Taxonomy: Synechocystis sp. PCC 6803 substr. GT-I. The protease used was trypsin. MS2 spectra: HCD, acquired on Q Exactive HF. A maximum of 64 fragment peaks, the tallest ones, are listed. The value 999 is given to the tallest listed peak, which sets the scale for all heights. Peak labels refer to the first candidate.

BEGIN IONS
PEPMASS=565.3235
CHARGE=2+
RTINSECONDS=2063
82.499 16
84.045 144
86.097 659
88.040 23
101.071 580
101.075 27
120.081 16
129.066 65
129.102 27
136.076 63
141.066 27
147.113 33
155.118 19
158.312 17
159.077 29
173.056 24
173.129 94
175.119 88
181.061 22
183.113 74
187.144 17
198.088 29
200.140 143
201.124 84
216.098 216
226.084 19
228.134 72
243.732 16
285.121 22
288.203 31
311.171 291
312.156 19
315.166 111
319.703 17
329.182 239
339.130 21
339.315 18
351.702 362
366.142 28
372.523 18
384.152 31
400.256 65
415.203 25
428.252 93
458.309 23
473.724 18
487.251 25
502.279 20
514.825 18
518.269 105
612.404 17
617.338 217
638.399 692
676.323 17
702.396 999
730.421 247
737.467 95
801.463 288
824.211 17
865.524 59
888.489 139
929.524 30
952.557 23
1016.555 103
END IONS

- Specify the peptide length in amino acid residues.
  10 amino acid residues.

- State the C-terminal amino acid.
  It is arginine (R).

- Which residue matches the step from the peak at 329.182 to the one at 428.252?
  They sit 99.070 apart, and that matches valine (V) (residue mass 99.068).

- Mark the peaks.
  y1 +R 175.119
y2 +L 288.203
y4 +AV 458.309
y6 +PM(+15.99) 702.396
y6²⁺ 351.702
y7 +V 801.463
y8 +Q 929.524
y9 +S 1016.555
b2 +IS 201.124
b3 +Q 329.182
b4 +V 428.252
y6-CH4SO 638.399
y6-CH4SO²⁺ 319.703
y7-CH4SO 737.467
y8-CH4SO 865.524
y9-CH4SO 952.557
b2-H2O 183.113
b3-H2O 311.171
b3-NH3 312.156
a2 173.129
a4 400.256
int SQ-H2O 198.088
int QV-CO 200.140
int SQ 216.098
int QV 228.134
int SQV 315.166
int VPM(+15.99)A 415.203
imm(Q-NH3) 84.045
imm(L/I) 86.097
imm(Q) 101.071

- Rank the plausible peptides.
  {"ISQVPM(+15.99)AVLR": "very strong"}

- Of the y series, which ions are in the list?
  y1, y2, y4, y6, y7, y8 and y9.

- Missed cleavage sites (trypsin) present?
  The peptide contains none.

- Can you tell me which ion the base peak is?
  m/z 702.396 is assigned as y6, that is, the last 6 residues (PMAVLR), charge 1+.

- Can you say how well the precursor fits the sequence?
  Calculation gives m/z 565.3235, hence an error of -0.1 ppm.